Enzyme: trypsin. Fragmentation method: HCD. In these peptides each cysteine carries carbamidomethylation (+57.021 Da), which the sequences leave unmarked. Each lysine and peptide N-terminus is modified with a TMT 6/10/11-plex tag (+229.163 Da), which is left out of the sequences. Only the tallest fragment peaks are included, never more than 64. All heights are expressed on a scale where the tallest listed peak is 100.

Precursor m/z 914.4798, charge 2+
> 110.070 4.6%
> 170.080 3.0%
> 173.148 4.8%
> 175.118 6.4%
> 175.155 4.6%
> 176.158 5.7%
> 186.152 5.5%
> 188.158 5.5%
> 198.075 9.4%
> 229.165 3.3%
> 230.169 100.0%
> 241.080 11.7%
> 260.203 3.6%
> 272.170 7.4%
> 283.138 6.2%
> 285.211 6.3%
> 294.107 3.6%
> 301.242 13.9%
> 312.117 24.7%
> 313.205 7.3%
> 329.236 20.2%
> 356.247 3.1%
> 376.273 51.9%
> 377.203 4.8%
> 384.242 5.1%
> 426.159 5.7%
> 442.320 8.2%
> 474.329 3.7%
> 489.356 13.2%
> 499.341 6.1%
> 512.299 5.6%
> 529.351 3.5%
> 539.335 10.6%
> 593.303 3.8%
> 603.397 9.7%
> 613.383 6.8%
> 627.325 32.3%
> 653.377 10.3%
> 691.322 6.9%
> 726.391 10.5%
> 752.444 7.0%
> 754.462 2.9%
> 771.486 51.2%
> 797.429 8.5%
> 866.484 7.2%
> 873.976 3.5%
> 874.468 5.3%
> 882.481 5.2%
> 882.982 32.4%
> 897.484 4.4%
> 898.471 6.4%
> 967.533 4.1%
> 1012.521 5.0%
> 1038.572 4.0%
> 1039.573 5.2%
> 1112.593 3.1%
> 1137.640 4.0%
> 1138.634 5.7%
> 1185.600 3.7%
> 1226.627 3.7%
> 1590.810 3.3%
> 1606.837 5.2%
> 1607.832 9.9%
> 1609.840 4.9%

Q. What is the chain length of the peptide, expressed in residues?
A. 12 residues long.

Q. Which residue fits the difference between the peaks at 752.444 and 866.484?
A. The interval measures 114.040 and matches asparagine (N), residue mass 114.043.

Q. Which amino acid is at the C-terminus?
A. Lysine, symbol K.

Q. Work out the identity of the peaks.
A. 230.169 [tag ion]; 376.273 [y1]; 627.325 [b4-CH4SO]; 539.335 [y2]; 726.391 [b5-CH4SO]; 653.377 [y3]; 797.429 [b6-CH4SO]; 866.484 [y5]; 752.444 [y4]; 691.322 [b4]; 898.471 [b7-CH4SO]; 512.299 [b3-CH4SO]; 882.481 [parent-CH4SO++]; 384.242 [b2-CH4SO]; 1012.521 [b8-CH4SO]; 377.203 [b1]; 967.533 [y6]; 1137.640 [y8]; 1038.572 [y7]

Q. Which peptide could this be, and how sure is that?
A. M[Oxidation]AQDVATNVNYK - near certain, 99%

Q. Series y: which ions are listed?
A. y1, y2, y3, y4, y5, y6, y7 and y8.

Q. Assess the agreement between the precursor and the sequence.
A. Calculated m/z: 914.4874; error: -8.3 ppm.